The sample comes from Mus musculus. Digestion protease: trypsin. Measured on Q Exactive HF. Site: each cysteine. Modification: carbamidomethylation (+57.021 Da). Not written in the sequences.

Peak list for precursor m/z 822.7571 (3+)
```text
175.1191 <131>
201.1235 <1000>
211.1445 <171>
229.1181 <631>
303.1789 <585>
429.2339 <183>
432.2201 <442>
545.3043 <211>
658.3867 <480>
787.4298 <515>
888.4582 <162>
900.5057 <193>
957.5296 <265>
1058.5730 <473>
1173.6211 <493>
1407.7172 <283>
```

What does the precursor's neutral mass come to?
Taking the proton mass 1.00728 off the m/z and then multiplying by 3 gives 2465.249 Da.

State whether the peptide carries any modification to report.
No, there is none to report.

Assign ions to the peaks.
y1 at 175.1191, a2 at 201.1235, internal-PL at 211.1445, b2 at 229.1181, y2 at 303.1789, b4 at 429.2339, y3 at 432.2201, y4 at 545.3043, y5 at 658.3867, y6 at 787.4298, y7 at 900.5057, y8 at 957.5296, y9 at 1058.5730, y10 at 1173.6211, y12 at 1407.7172

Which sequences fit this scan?
1. DLVTPLYWAAYDTGLELLEQR (prob. 0.99)

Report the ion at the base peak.
m/z 201.1235 represents a2, namely the first 2 residues (DL), charge 1+, minus CO.

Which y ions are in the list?
y1, y2, y3, y4, y5, y6, y7, y8, y9, y10 and y12.

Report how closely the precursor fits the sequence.
By calculation the m/z is 822.7566, which means an error of +0.7 ppm.

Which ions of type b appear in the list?
b2 and b4.